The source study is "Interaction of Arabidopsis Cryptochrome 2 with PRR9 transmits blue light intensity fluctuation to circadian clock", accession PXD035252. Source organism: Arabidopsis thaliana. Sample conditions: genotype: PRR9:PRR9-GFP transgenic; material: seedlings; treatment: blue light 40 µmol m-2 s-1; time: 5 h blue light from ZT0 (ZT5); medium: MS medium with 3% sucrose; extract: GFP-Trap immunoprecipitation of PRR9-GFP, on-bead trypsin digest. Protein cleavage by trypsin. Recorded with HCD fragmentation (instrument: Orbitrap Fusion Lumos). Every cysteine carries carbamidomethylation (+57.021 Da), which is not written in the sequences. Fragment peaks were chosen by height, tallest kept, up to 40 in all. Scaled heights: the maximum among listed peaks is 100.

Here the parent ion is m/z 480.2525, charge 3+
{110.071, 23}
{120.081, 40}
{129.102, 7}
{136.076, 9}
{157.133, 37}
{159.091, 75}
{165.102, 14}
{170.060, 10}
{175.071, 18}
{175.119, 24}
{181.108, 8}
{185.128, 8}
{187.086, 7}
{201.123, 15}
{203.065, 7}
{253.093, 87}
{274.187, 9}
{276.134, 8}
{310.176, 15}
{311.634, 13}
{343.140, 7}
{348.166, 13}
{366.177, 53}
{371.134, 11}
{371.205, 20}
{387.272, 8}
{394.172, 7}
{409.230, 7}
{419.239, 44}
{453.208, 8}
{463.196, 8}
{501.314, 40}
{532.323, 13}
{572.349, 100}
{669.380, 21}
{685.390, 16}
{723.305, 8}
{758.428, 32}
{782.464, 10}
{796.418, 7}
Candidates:
  ALDNDQLHIPFR: 99%
Chemical formula: C64H99N19O19
Monoisotopic mass: 1437.7365 Da
Precursor mass error: -0.5 ppm
Explained intensity: 25%
Cleavages seen: 6 of 11
Neutral mass: 1437.736 Da
Labelled peaks: 175.119 (y(1)), 419.239 (y(3)), 532.323 (y(4)), 669.380 (y(5)), 782.464 (y(6)), 185.128 (b(2)), 157.133 (a(2)), 110.071 (Imm-H), 120.081 (Imm-F)
Probably mixed in: DSWANLVR (2+), giving 203.065 (b(2)), 274.187 (y(2)), 387.272 (y(3)), 501.314 (y(4)), 572.349 (y(5)), 758.428 (y(6))